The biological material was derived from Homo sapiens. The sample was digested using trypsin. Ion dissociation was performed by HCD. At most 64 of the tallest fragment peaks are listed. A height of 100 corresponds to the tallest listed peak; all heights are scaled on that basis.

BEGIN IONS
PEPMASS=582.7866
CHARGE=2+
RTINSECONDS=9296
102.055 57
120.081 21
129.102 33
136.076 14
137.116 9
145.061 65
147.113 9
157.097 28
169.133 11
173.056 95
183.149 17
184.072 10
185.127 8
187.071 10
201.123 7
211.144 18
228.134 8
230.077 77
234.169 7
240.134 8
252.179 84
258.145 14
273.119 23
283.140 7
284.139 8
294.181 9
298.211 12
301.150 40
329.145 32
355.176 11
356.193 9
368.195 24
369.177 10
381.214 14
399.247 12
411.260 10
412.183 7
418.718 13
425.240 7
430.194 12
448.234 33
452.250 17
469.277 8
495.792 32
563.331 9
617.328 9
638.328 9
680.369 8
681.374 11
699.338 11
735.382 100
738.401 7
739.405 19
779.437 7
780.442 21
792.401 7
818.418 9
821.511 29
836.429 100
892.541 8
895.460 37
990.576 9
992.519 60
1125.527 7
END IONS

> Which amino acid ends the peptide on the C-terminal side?
Lysine [K].

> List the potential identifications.
(carb)-EGVTPWASFK
Estimated confidence: firm

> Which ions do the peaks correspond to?
102.055 [imm E]; 120.081 [imm F]; 129.102 [y1-H2O]; 145.061 [a1]; 147.113 [y1]; 157.097 [int GV]; 173.056 [b1]; 201.123 [int VT]; 230.077 [b2]; 240.134 [int GVT-H2O]; 258.145 [int GVT]; 284.139 [int PW]; 294.181 [y2]; 301.150 [a3]; 329.145 [b3]; 355.176 [int PWA]; 368.195 [y6 2+]; 381.214 [y3]; 412.183 [b4-H2O]; 418.718 [y7 2+]; 430.194 [b4]; 452.250 [y4]; 638.328 [y5]; 735.382 [y6]; 818.418 [y7-H2O]; 836.429 [y7]; 992.519 [y9]

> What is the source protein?
A-kinase anchor protein 12 (AKAP12, Q02952), residues 605 to 614.

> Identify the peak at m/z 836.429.
m/z 836.429 is assigned as y7, that is, the last 7 residues (TPWASFK), charge 1+.